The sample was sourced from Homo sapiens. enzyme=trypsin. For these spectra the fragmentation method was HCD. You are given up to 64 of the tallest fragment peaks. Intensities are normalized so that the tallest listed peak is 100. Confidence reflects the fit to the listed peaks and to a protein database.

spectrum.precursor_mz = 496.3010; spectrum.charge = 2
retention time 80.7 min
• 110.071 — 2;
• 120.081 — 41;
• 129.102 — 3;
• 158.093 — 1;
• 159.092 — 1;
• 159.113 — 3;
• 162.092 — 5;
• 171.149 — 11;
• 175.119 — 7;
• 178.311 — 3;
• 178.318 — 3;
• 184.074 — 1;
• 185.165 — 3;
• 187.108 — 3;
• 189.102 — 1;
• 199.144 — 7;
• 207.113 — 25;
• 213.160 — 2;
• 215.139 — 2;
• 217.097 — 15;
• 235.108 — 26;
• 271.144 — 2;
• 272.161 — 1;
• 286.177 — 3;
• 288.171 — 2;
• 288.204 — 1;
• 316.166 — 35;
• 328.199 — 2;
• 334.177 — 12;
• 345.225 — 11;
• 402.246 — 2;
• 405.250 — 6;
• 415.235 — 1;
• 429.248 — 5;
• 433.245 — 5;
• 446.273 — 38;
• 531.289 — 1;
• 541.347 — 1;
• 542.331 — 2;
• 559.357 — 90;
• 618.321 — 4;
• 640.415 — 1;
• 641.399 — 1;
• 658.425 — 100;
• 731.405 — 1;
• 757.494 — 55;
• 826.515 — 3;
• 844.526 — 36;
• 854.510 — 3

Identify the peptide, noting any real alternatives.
{"FSVVITGLR": "99%"}

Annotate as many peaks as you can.
immonium F = 120.081; y1-NH3 = 158.093; int SV-CO = 159.113; int VV-CO = 171.149; y1 = 175.119; int VI-CO = 185.165; int SV = 187.108; int VV = 199.144; a2 = 207.113; int VI = 213.160; int IT = 215.139; b2-H2O = 217.097; b2 = 235.108; int ITG = 272.161; int SVV = 286.177; y2 = 288.204; b3-H2O = 316.166; y3-NH3 = 328.199; b3 = 334.177; y3 = 345.225; a4 = 405.250; b4-H2O = 415.235; y4-NH3 = 429.248; b4 = 433.245; y4 = 446.273; y5-H2O = 541.347; y5-NH3 = 542.331; y5 = 559.357; y6-H2O = 640.415; y6-NH3 = 641.399; y6 = 658.425; y7 = 757.494; y8-H2O = 826.515; y8 = 844.526

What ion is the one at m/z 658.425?
The ion y6 accounts for m/z 658.425: the last 6 residues (VITGLR), charge 1+.

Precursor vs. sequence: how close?
With a calculated m/z of 496.3004, the error comes to +1.2 ppm.

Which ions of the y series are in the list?
y1, y2, y3, y4, y5, y6, y7 and y8.